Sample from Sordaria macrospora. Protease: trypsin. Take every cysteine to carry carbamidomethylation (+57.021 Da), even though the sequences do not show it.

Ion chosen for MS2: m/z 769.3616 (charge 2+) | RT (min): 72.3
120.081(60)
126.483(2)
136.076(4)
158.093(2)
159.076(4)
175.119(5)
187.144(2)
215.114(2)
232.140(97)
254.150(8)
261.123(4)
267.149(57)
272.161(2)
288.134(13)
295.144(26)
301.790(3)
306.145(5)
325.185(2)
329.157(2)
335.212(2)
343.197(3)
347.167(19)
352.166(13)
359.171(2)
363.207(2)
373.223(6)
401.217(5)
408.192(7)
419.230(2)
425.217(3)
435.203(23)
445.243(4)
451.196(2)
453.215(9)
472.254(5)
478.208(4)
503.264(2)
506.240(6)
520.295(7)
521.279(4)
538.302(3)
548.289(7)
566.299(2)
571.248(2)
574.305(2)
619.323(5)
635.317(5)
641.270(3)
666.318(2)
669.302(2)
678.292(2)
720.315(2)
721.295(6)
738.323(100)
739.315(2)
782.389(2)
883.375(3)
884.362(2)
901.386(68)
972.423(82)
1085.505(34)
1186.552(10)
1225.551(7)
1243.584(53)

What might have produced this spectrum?
FFGTIAYPYMN[Deamidated]GR - 0.99

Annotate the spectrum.
F immonium: 120.08
Y immonium: 136.08
y1-NH3: 158.09
internal-GT: 159.08
y1: 175.12
y2-NH3: 215.11
y2: 232.14
internal-GTI-H2O: 254.15
internal-YP: 261.12
a2: 267.15
internal-GTI: 272.16
internal-FGT-H2O: 288.13
b2: 295.14
internal-FGT: 306.15
y3-H2O: 329.16
internal-GTIA: 343.20
y3: 347.17
b3: 352.17
internal-FGTI: 419.23
a4: 425.22
b4-H2O: 435.20
internal-IAYP: 445.24
y7^2: 451.20
b4: 453.22
y4: 478.21
a5: 538.30
b5-H2O: 548.29
b5: 566.30
b6-H2O: 619.32
y5: 641.27
y6-NH3: 721.30
y6: 738.32
b7-H2O: 782.39
y7-NH3: 884.36
y7: 901.39
y8: 972.42
y9: 1085.51
y10: 1186.55
y11: 1243.58

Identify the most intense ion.
For m/z 738.323, the assignment is y6: the last 6 residues (PYMNGR), charge 1+.

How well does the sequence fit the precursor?
The calculated m/z comes out at 769.3608, for an error of +1.0 ppm.

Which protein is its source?
leucine--tRNA ligase (SMACR_08166, A0A8S8ZKG9), residues 77 to 89.